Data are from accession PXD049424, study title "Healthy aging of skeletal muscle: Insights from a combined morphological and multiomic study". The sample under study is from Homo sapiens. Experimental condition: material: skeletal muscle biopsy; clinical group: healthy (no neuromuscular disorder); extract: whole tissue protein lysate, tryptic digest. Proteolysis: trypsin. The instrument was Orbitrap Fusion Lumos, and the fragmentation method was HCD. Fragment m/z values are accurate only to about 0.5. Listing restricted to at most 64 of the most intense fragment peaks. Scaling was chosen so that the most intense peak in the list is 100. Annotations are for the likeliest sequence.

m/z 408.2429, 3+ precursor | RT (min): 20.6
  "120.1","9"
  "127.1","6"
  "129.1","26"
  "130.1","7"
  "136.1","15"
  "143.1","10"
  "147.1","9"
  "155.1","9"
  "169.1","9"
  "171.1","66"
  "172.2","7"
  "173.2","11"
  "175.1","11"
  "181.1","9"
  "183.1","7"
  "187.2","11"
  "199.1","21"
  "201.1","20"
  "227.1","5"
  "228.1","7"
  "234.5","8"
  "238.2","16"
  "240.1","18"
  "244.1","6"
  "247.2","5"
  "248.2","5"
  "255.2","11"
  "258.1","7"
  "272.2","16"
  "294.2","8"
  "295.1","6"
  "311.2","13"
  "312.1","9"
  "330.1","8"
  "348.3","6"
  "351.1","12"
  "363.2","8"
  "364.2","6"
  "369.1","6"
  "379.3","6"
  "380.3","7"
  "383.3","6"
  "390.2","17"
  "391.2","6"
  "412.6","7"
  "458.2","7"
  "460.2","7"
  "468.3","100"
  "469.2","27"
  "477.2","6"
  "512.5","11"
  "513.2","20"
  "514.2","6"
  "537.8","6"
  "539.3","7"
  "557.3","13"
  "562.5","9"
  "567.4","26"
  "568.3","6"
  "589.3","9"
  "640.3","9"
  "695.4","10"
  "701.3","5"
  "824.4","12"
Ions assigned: 171.1 a2 | 175.1 y1 | 181.1 b2-18 | 199.1 b2 | 272.2 y2 | 348.3 y6^2 | 468.3 y4 | 469.2 y4 isotope | 477.2 y8^2 | 513.2 y9^2 | 562.5 y10^2 | 567.4 y5 | 568.3 y5 isotope | 695.4 y6 | 824.4 y7
Best hit: VVAEEKVPVPR (prob. 99%)
Modified residues: none; Formula: C55H95N15O16; Monoisotopic mass: 1221.7081 Da; Precursor error: -1.0 ppm; Share of listed intensity explained: 43%; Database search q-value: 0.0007; Protein: Titin (TTN, Q8WZ42)